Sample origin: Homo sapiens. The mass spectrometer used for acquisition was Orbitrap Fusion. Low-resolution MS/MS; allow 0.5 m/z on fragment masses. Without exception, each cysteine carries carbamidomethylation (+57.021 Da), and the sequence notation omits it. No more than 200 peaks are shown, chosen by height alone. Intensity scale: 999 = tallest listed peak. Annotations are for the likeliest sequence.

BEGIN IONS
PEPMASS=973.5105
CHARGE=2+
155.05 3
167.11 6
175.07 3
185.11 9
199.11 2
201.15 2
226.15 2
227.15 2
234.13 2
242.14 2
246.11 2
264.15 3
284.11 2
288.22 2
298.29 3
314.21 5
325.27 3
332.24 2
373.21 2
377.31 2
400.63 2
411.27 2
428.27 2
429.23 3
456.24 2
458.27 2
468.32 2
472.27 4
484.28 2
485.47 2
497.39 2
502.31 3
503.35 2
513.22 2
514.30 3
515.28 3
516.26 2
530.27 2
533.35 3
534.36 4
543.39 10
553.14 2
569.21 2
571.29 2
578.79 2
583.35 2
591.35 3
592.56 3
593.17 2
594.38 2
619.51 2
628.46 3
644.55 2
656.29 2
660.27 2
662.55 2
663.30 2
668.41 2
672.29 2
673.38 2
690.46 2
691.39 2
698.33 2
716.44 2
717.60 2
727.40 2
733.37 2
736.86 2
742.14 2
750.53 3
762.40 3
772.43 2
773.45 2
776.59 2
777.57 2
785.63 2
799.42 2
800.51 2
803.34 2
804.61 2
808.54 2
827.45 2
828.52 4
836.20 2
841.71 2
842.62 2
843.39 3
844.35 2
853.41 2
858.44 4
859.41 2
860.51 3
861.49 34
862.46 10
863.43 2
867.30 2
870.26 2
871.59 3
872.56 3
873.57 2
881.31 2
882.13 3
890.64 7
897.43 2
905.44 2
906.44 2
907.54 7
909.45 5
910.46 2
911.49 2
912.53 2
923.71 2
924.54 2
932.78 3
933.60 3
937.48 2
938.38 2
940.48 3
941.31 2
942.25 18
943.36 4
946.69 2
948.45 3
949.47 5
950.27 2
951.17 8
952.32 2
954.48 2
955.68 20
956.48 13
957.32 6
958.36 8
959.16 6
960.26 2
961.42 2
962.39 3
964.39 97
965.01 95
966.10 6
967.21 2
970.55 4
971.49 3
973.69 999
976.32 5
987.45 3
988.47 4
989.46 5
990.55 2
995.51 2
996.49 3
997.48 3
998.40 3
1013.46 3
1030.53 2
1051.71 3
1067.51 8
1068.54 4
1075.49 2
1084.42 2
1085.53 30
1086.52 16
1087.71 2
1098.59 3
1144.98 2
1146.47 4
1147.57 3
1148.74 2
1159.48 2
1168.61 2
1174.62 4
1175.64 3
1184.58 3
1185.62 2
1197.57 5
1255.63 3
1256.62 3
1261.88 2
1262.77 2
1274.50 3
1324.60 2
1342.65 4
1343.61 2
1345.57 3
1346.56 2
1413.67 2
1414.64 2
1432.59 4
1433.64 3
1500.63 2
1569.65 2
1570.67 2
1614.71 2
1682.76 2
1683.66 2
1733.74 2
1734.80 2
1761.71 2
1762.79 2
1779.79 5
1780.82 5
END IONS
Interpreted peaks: y1 = 185.11, y2 = 332.24, y4 = 533.35, y7 = 762.40, y8 = 861.49, y10 = 1075.49, y11 = 1146.47, y13 = 1345.57, y14 = 1432.59, y15 = 1569.65, y16 = 1682.76, y17 = 1779.79, b2 = 264.15, b4 = 514.30, b6 = 672.29, b8 = 871.59, b9 = 970.55, b10 = 1085.53, b10^2 = 543.39, b11 = 1184.58, b12 = 1255.63, b13 = 1342.65, b14 = 1413.67, y1-H2O = 167.11, y2-H2O = 314.21, y3-NH3 = 429.23, y4-H2O = 515.28, y9-H2O = 958.36, y14-H2O = 1414.64, b2-H2O = 246.11, b5-H2O = 583.35, b10-H2O = 1067.51, a7 = 772.43, parent-H2O^2 = 964.39, y8+i = 862.46, b10-H2O+i = 1068.54, b10+i = 1086.52, b11+i = 1185.62, b12+i = 1256.62, b13+i = 1343.61, y13+i = 1346.56, y14+i = 1433.64, y15+i = 1570.67, y16+i = 1683.66, y17+i = 1780.82
Matches: {"R[Label:13C(6)15N(4)]PLHSAQAVDVASASNFR[Label:13C(6)15N(4)]": "99%"}
Organism: Homo sapiens | Residues the ladder does not order: S15-N16